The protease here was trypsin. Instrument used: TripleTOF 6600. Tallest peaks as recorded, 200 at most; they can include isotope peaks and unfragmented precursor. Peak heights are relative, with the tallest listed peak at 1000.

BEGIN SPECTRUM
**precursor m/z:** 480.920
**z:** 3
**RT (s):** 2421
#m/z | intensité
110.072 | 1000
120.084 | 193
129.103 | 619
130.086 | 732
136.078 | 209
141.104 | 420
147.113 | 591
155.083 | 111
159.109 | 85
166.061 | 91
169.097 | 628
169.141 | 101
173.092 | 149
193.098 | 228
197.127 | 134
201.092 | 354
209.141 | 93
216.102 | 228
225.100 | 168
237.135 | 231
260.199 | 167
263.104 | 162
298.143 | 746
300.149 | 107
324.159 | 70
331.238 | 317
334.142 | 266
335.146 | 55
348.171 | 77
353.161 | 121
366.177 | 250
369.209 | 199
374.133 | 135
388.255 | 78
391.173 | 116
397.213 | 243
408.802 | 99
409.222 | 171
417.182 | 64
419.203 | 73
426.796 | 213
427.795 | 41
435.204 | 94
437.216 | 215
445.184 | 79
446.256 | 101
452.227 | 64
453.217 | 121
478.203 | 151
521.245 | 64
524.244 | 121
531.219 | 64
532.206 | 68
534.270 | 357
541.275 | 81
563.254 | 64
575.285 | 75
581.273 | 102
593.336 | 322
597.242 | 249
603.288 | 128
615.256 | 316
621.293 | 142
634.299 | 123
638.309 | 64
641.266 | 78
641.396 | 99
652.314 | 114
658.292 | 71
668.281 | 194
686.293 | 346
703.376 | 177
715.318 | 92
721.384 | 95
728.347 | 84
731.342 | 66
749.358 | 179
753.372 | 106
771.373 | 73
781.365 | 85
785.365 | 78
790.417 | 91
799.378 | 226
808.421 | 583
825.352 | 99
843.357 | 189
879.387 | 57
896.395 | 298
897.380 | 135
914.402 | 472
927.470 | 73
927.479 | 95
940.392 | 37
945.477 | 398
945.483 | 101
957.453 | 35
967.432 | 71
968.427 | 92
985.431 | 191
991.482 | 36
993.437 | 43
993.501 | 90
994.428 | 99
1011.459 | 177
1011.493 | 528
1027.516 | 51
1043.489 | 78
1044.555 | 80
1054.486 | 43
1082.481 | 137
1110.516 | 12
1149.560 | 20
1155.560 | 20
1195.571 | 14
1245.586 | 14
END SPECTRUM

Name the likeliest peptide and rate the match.
VPAEVHSQFDALK (secure)

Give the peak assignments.
147.113 [y_1]; 260.199 [y_2]; 331.238 [y_3]; 446.256 [y_4]; 593.336 [y_5]; 721.384 [y_6]; 808.421 [y_7]; 945.477 [y_8]; 1044.555 [y_9]; 197.127 [b_2]; 397.213 [b_4]; 1110.516 [b_10]; 129.103 [y_1-H2O]; 130.086 [y_1-NH3]; 703.376 [y_6-H2O]; 790.417 [y_7-H2O]; 927.470 [y_8-H2O]; 1027.516 [y_9-NH3]; 1155.560 [y_10-H2O]; 298.143 [internal PAE]; 334.142 [internal FDA]; 348.171 [internal EVH-H2O]; 366.177 [internal EVH]; 437.216 [internal AEVH]; 452.227 [internal VHSQ]; 534.270 [internal PAEVH]; 110.072 [imm(H)]; 120.084 [imm(F)]; 335.146 [internal FDA 13C]

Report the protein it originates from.
Phosphoenolpyruvate carboxykinase [GTP] (pckG, Q9AEM1), residues 590 to 602.

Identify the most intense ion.
m/z 110.072: imm(H), the immonium ion of histidine.

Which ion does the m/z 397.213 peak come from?
Peak at m/z 397.213, assigned b_4: the first 4 residues (VPAE), charge 1+.